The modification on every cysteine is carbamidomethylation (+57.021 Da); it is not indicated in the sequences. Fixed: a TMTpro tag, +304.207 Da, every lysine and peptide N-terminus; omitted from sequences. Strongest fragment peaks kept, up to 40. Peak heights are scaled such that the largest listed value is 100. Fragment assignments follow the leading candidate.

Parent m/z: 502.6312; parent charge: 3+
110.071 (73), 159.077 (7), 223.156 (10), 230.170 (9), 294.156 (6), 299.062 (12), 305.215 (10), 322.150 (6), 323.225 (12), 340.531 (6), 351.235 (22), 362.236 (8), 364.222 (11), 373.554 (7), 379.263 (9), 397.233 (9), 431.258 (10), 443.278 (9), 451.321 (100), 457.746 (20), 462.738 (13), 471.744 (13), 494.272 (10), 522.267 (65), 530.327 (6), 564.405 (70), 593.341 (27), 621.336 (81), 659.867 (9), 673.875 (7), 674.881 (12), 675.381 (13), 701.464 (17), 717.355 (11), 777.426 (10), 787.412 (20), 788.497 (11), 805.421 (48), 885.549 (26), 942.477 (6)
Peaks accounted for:
- y1, 451.321
- b3, 621.336
- immonium H, 110.071
- y2, 564.405
- b2, 522.267
- b5, 805.421
- a3, 593.341
- y5, 885.549
- y3^2, 351.235
- b5-H2O, 787.412
- y3, 701.464
- b6^2, 471.744
- b6-H2O^2, 462.738
- y4, 788.497
- a2, 494.272
- tag ion, 305.215
- a5, 777.426
- y5^2, 443.278
- b1, 362.236
- b6, 942.477
- int. PSH, 322.150
Rank 1: GCVPSHIK
Confidence: firm
Lower-ranked matches: none found
Theoretical neutral mass: 1504.8681 Da
Precursor mass error: +2.4 ppm
Bond coverage: 7 of 7
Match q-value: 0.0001
Protein: Thioredoxin reductase 2, mitochondrial (Txnrd2, Q9JLT4)
Residues: 278-285
Neutral mass: 1504.872 Da
Order not shown by the fragments: none

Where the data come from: This sample is of Mus musculus origin. Sample details: material: heart. The enzyme used for digestion was trypsin. Setup: Orbitrap Fusion Lumos, HCD.